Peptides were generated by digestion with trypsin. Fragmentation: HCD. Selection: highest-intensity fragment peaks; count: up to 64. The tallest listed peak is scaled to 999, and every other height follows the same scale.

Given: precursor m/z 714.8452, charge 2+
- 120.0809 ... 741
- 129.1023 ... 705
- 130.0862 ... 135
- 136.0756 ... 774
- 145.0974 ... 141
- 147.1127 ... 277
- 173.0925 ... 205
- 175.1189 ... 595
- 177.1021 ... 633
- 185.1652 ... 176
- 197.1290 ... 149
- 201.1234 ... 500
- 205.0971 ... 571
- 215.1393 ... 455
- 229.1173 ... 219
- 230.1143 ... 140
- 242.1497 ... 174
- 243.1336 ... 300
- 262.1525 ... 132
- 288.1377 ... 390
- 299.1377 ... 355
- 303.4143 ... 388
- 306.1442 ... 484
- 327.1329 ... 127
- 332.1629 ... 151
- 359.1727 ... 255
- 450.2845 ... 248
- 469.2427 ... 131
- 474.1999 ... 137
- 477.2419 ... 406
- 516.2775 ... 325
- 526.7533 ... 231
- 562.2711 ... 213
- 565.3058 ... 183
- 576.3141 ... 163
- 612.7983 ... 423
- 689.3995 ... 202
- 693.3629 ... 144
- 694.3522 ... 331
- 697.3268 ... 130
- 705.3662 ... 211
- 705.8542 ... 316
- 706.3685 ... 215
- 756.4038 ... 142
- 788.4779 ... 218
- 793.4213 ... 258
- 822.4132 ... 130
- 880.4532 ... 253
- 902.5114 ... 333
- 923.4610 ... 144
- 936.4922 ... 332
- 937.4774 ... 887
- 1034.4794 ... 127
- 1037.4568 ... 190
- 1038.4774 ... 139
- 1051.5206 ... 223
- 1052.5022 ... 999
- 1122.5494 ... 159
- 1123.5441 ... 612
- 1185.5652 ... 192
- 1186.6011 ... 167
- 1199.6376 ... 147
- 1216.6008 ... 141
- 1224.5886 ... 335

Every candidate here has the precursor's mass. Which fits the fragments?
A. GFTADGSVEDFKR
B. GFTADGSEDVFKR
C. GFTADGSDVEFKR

(A)
b and y ions that find a matching peak: 16 for A, 14 for B and 14 for C.

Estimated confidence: almost certain
Explained peaks:
175.1189,y(1)
450.2845,y(3)
565.3058,y(4)
694.3522,y(5)
793.4213,y(6)
880.4532,y(7)
937.4774,y(8)
469.2427,y(8)^2+
1052.5022,y(9)
526.7533,y(9)^2+
1123.5441,y(10)
562.2711,y(10)^2+
1224.5886,y(11)
612.7983,y(11)^2+
205.0971,b(2)
306.1442,b(3)
1034.4794,y(9)-H2O
288.1377,b(3)-H2O
359.1727,b(4)-H2O
474.1999,b(5)-H2O
177.1021,a(2)
145.0974,int. TA-CO
173.0925,int. TA
201.1234,int. VE-CO
229.1173,int. VE
120.0809,immonium F